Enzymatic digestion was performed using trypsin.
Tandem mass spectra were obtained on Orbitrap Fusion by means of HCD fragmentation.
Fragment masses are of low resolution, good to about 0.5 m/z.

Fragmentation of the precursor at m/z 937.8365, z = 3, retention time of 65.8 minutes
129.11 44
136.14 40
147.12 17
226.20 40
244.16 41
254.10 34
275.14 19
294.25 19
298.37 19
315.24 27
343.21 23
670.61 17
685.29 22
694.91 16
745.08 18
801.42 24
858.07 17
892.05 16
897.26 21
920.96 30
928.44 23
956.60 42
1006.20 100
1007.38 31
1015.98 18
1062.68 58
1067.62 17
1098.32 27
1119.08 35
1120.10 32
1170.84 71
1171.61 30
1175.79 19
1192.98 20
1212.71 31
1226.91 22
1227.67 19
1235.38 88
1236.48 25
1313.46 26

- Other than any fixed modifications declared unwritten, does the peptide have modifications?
  No, there is none to report.

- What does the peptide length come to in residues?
  Peptide length = 27 residues.

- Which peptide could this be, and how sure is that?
  VSGVECLIVANDATVKGGSYYPITVKK
Confidence in the match: 99%
Lower-ranked matches: none in contention

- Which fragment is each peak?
  y1-H2O = 129.11, imm. Y = 136.14, y1 = 147.12, b3-H2O = 226.20, b3 = 244.16, y2 = 275.14, a4 = 315.24, b4 = 343.21, b8 = 801.42, b19-H2O 2+ = 892.05, y17 2+ = 920.96, y18 2+ = 956.60, y19 2+ = 1006.20, y20 2+ = 1062.68, b11-H2O = 1067.62, y21 2+ = 1119.08, y22 2+ = 1170.84, y11 = 1212.71, y23 2+ = 1235.38, y25 2+ = 1313.46

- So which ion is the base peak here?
  m/z 1006.20 = y19 2+; the last 19 residues (VANDATVKGGSYYPITVKK), charge 2+.

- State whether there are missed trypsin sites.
  missed=2; after K16 and K26.